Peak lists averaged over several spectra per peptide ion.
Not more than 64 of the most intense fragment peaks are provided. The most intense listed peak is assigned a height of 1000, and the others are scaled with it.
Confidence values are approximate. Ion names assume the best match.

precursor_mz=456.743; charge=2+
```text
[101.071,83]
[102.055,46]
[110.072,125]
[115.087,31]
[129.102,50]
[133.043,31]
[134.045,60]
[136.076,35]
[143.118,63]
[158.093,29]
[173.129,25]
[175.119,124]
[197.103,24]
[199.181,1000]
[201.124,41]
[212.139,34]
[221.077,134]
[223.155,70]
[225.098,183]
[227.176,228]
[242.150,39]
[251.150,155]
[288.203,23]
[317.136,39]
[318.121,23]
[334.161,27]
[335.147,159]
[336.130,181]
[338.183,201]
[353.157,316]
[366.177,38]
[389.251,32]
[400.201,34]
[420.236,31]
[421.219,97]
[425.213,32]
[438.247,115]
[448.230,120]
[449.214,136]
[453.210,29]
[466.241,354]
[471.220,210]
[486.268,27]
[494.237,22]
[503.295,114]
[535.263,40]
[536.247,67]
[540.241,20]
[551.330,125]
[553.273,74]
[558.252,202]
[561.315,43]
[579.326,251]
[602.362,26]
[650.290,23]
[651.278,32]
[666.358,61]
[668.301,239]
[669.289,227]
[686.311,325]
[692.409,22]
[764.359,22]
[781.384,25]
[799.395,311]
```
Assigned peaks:
101.071: imm. Q
110.072: imm. H
134.045: y1
173.129: internal IS-CO
197.103: internal SH-CO
199.181: a2
201.124: internal IS
221.077: y2
223.155: internal HI-CO
225.098: internal SH
227.176: b2
242.150: internal LQ
251.150: internal HI
334.161: y3
335.147: y6-NH3++
338.183: internal SHI
353.157: internal QSH
400.201: y7++
425.213: internal SHIS
448.230: precursor-NH3++
453.210: y4-H2O
466.241: internal LQSH
471.220: y4
540.241: y5-H2O
551.330: a5
558.252: y5
561.315: b5-H2O
579.326: b5
668.301: y6-H2O
669.289: y6-NH3
686.311: y6
692.409: b6
781.384: y7-H2O
799.395: y7
Proposed peptides:
  ILQSHISD, probability 99%
Modified residues: none
Elemental formula: C39H65N11O14
Theoretical neutral mass: 911.4712 Da
Cleavages seen: 7 of 7
Order not shown by the fragments: none

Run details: Sampled organism(s): Homo sapiens. Tandem mass spectra were obtained by HCD.